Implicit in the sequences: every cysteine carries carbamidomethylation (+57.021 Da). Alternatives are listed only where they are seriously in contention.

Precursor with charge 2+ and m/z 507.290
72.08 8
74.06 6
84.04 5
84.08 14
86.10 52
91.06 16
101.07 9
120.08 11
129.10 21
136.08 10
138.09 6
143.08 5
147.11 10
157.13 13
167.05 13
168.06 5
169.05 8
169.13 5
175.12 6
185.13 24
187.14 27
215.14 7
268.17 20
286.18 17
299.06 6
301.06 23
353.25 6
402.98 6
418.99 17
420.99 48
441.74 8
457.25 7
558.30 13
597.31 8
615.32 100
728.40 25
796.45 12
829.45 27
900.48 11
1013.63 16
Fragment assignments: y6 at 615.32; imm L/I at 86.10; int TI-CO at 187.14; y8 at 829.45; y7 at 728.40; b2 at 185.13; b3-H2O at 268.17; b3 at 286.18; a2 at 157.13; y5 at 558.30; y9 at 900.48; y9-H2O++ at 441.74; y6-H2O at 597.31; int TI at 215.14; y4 at 457.25; y1 at 175.12; imm T at 74.06
First choice: IATIGTAPNR
Match confidence: confident, 99%
PTMs: none
Molecular formula: C43H76N14O14
Intensity explained: 57%
Species: Flavobacterium johnsoniae
Measured neutral mass: 1012.565 Da

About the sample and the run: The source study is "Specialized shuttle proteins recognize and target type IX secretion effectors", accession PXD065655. Biological source: Flavobacterium johnsoniae. Sample details: strain: CJ1827 (streptomycin-resistant derivative of ATCC 17061); material: cell lysate; medium: Casitone Yeast Extract (CYE); extract: anti-GFP co-immunoprecipitation after DSSO cross-linking. The sample was digested using trypsin. Data acquired on Q Exactive Plus. Charge deconvolution was applied to those fragments whose charge was readable.